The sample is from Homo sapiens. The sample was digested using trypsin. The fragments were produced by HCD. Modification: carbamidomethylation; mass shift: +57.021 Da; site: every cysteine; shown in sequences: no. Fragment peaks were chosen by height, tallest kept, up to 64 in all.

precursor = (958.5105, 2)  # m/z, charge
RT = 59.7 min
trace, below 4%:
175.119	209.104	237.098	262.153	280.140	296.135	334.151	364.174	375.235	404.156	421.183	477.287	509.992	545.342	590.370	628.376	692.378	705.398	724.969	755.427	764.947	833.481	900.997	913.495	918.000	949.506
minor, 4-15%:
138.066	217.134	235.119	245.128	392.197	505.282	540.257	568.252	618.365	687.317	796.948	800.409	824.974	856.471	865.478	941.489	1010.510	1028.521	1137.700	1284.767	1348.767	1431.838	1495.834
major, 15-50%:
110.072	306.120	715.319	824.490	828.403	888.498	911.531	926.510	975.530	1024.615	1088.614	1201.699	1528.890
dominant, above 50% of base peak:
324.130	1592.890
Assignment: DAHPFFLLSPVM[Oxidation]GLLSR - 0.99
Modifications: oxidation on M12; Elemental formula: C89H138N22O23S; Calculated monoisotopic mass: 1915.0026 Da; Mass error: +2.0 ppm; Share of listed intensity explained: 91%; Bond coverage: 14 of 16; Taxon: Homo sapiens; Observed mass: 1915.006 Da; Order not shown by the fragments: P10-V11, G13-L14
Annotation: 175.119 y1 | 262.153 y2 | 375.235 y3 | 545.342 y5 | 692.378 y6 | 888.498 y8 | 975.530 y9 | 1088.614 y10 | 1201.699 y11 | 1348.767 y12 | 1495.834 y13 | 1592.890 y14 | 796.948 y14++ | 865.478 y15++ | 900.997 y16++ | 324.130 b3 | 421.183 b4 | 568.252 b5 | 715.319 b6 | 828.403 b7 | 941.489 b8 | 1028.521 b9 | 245.128 y2-NH3 | 628.376 y6-CH4SO | 911.531 y9-CH4SO | 1024.615 y10-CH4SO | 1137.700 y11-CH4SO | 1284.767 y12-CH4SO | 1431.838 y13-CH4SO | 1528.890 y14-CH4SO | 764.947 y14-CH4SO++ | 833.481 y15-CH4SO++ | 856.471 y15-H2O++ | 306.120 b3-H2O | 1010.510 b9-H2O | 296.135 a3 | 540.257 a5 | 800.409 a7 | 913.495 a8 | 926.510 prec-CH4SO++ | 949.506 prec-H2O++ | 209.104 internal AH | 235.119 internal HP | 392.197 internal PFF | 505.282 internal PFFL | 618.365 internal PFFLL | 705.398 internal PFFLLS | 110.072 imm H